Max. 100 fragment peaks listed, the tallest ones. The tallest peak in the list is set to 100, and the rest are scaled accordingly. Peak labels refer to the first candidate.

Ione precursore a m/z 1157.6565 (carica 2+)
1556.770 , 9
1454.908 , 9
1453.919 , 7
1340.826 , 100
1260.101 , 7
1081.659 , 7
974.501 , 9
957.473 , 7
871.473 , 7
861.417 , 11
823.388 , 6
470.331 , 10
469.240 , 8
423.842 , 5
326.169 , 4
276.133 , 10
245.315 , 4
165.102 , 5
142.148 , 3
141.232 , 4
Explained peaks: 470.331 y4; 1340.826 y12; 1453.919 y13; 469.240 b5; 861.417 b8; 974.501 b9; 957.473 b9-NH3
Ranked matches:
* NPSGLTQYIPVLVDSFLPLLK, 60%
* anything else, 40%
Observed mass: 2313.298 Da

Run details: Origin (species): Homo sapiens. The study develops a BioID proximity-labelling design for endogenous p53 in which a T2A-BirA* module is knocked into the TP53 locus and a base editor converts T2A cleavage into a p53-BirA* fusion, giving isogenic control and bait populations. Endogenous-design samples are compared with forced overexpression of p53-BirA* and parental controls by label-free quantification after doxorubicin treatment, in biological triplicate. Sample conditions: strain: HCT116; material: cells; treatment: doxorubicin and biotin; dose: doxorubicin 1 µM; biotin 50 µM; time: 24 h; medium: McCoy's 5A with dialyzed FBS; extract: streptavidin enrichment of biotinylated proteins. Cleavage enzyme: trypsin. The experiment used Q Exactive as its mass spectrometer. Where isotope peaks gave a fragment's charge, it was converted to its singly charged m/z.